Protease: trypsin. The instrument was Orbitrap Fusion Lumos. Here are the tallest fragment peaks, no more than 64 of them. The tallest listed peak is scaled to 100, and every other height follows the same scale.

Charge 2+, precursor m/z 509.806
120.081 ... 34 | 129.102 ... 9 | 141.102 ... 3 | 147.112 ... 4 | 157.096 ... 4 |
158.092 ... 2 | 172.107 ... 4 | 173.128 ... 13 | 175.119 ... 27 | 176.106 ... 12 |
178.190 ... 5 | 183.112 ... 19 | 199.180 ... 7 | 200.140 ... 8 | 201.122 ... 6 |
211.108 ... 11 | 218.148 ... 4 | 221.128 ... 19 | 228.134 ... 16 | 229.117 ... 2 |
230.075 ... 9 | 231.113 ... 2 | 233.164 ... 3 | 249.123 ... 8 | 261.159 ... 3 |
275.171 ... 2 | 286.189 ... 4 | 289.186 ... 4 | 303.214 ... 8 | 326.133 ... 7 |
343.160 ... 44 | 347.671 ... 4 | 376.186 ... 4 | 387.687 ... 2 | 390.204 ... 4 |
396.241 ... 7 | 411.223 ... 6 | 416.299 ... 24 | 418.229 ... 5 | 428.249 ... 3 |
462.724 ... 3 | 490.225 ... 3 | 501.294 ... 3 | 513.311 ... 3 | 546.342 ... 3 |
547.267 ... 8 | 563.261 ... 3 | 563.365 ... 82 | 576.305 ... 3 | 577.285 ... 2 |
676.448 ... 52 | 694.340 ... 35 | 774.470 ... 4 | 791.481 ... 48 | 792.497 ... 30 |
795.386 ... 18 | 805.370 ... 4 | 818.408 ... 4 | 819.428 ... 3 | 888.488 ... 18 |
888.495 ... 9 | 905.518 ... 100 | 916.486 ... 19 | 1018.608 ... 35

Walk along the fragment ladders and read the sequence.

The precursor ion (m/z 509.806, charge 2+) has a neutral mass of 1017.597 Da.

y series, reading in from the C-terminus, initial value water plus a proton (19.018):
y1 175.119: +156.101 = R
y2 303.214: +128.095 = K
y3 416.299: +113.085 = L/I
y4 563.365: +147.066 = F
y5 676.448: +113.083 = L/I
y6 791.481: +115.033 = D
y7 905.518: +114.037 = N
Intact peptide (MH+) less the final y ion: 113.09 = L/I

Take a proton (1.007) as the start and read the b series from the N-terminus:
b2 228.134: +227.127 = possibly A + R, or L/I + N, or Q + V (order not shown)
b3 343.160: +115.026 = D

It matches LNDLFLKR, which is 1017.597 Da by calculation. The ladders do not distinguish L from I.

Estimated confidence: 99%
Labelled peaks: 905.518 = y7 | 563.365 = y4 | 676.448 = y5 | 791.481 = y6 | 343.160 = b3 | 1018.608 = p | 120.081 = imm. F | 175.119 = y1 | 416.299 = y3 | 228.134 = b2 | 211.108 = b2-NH3 | 888.495 = y7-NH3 | 230.075 = int ND | 303.214 = y2 | 200.140 = a2 | 396.241 = y6^2 | 326.133 = b3-NH3 | 201.122 = int DL-CO | 286.189 = y2-NH3 | 376.186 = int DLF | 261.159 = int LF | 501.294 = p-NH3^2 | 233.164 = int LF-CO | 546.342 = y4-NH3 | 158.092 = y1-NH3 | 229.117 = int DL